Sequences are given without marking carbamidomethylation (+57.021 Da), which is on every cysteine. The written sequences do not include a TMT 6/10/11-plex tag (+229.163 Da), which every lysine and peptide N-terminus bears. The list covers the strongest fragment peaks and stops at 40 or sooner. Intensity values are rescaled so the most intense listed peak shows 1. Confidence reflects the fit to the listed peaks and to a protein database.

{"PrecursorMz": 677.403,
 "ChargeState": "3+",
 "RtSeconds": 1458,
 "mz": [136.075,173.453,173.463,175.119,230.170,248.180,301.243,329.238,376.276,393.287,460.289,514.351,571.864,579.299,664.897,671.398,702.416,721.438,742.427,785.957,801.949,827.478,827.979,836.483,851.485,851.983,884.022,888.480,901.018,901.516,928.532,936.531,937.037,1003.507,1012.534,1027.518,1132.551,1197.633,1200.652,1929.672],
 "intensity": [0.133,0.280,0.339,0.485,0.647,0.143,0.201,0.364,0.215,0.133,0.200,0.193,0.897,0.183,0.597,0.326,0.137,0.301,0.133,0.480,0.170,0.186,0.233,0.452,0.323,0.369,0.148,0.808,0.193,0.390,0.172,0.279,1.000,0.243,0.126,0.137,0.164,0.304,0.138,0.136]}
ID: VVKLEN(deam)GEIETIAR [secure]
Modified residues: deamidation on N6
Formula: C84[13C]8H158N20[15N]2O28
Protein's organism: Homo sapiens
Observed mass: 2029.187 Da
Fragment annotation: 175.119 [y1], 230.170 [intact tag], 301.243 [a1], 329.238 [b1], 393.287 [b3^2], 460.289 [y4], 514.351 [b5^2], 571.864 [b6^2], 664.897 [b8^2], 671.398 [precursor-18^3], 702.416 [y6], 721.438 [b9^2], 785.957 [b10^2], 801.949 [y12^2], 827.478 [b11-18^2], 827.979 [b11-18^2 isotope], 836.483 [b11^2], 851.485 [y13^2], 851.983 [y13^2 isotope], 884.022 [b12-18^2], 888.480 [y8], 1003.507 [y9], 1132.551 [y10]

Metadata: The sample comes from Homo sapiens. Experimental condition: material: sperm from semen; clinical group: normal. The protease used was trypsin. Measured on Orbitrap Fusion (HCD).